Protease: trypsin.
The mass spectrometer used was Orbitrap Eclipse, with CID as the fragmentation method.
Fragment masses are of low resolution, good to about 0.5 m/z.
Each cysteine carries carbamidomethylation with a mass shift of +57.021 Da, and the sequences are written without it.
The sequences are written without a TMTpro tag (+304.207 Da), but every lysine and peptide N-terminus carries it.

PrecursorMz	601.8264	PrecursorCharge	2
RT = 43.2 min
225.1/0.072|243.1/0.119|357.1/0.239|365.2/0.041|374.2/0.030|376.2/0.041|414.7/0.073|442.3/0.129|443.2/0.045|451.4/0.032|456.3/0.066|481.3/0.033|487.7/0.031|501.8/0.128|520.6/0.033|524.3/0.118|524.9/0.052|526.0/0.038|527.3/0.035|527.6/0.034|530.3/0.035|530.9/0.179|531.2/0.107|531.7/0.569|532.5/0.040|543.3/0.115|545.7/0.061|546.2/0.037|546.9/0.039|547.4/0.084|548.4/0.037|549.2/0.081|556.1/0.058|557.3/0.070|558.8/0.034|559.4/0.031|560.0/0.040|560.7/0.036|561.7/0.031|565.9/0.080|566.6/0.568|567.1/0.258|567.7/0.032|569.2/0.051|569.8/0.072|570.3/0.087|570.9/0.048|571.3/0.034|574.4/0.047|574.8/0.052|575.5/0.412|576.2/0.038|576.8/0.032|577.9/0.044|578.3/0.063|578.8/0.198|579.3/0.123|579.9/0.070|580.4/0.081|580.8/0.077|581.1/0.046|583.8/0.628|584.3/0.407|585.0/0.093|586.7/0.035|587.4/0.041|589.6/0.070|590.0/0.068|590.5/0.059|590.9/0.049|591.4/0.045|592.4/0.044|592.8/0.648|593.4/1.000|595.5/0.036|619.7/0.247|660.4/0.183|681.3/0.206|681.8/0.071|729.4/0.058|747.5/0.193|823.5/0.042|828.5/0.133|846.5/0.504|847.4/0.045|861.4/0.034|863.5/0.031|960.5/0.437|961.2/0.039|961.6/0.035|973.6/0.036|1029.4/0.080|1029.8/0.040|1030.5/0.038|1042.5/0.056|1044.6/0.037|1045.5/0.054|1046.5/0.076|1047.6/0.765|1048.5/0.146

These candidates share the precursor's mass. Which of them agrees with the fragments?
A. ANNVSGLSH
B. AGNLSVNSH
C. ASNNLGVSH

B, sequence AGNLSVNSH. b and y ions matched to peaks: 7 for A, 12 for B and 7 for C.

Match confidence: 99%
Labelled peaks: 225.1 [y2-H2O]; 243.1 [y2]; 357.1 [y3]; 376.2 [b1]; 456.3 [y4]; 530.3 [b3-NH3]; 543.3 [y5]; 547.4 [b3]; 548.4 [b3 M+1]; 592.8 [precursor-H2O²⁺]; 660.4 [b4]; 729.4 [b5-H2O]; 747.5 [b5]; 828.5 [b6-H2O]; 846.5 [b6]; 847.4 [b6 M+1]; 960.5 [b7]; 1047.6 [b8]; 1048.5 [b8 M+1]